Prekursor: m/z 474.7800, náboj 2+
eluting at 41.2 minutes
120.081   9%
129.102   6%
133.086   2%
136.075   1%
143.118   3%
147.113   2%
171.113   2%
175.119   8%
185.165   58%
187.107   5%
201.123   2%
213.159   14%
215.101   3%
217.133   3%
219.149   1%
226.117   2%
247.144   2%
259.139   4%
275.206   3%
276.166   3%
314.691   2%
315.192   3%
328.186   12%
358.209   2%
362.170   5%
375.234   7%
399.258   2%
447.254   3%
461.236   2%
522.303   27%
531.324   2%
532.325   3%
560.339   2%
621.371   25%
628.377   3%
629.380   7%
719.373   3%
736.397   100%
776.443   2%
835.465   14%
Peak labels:
* 120.081 = immonium F
* 175.119 = y1+
* 185.165 = a2+
* 187.107 = VD-CO internal
* 201.123 = VT internal
* 213.159 = b2+
* 215.101 = VD internal
* 219.149 = VF-CO internal
* 247.144 = VF internal
* 259.139 = y2-NH3+
* 276.166 = y2+
* 328.186 = b3+
* 358.209 = y3-NH3+
* 362.170 = DVF internal
* 375.234 = y3+
* 461.236 = VDVF internal
* 522.303 = y4+
* 621.371 = y5+
* 719.373 = y6-NH3+
* 736.397 = y6+
* 835.465 = y7+
Sequences that fit:
  LVDVFVTR	0.99
Mods: none
Formula: C44H73N11O12
Calculated mass: 947.5440 Da
Backbone bonds with an ion: 7 of 7
Species: Homo sapiens
Residues the ladder does not order: none

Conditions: The sample was sourced from Homo sapiens. Fragmentation used: HCD.